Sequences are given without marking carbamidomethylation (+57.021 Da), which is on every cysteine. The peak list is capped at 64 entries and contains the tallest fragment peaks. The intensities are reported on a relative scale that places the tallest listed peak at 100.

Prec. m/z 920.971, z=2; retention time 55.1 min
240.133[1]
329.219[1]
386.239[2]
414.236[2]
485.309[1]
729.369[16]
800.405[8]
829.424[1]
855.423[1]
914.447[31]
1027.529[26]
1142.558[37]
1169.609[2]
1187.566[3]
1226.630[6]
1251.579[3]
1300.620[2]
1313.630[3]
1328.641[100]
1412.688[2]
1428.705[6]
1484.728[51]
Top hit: VTGVGVWDINAPEWAAR (99%)
Elemental formula: C84H125N23O24
Monoisotopic mass: 1839.9268 Da
Share of listed intensity explained: 90%
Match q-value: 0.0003
Protein: Extracellular nuclease (CMN_00751, A0AAI9EJP9)
Protein positions: 573-589
Species: Clavibacter nebraskensis
Measured neutral mass: 1839.927 Da
Peaks accounted for:
b3-H2O 240.133
a5 386.239
b5 414.236
y6 729.369
y7 800.405
y8 914.447
y9 1027.529
y10 1142.558
y11 1328.641
y13 1484.728

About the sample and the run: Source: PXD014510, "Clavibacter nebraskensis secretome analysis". The sample was prepared from Clavibacter nebraskensis NCPPB 2581. Sample conditions: material: bacterial secretome; strain: DOAB232 (weakly aggressive); medium: tomato xylem sap (non-host). The enzyme used for digestion was trypsin. Spectrometer: Q Exactive.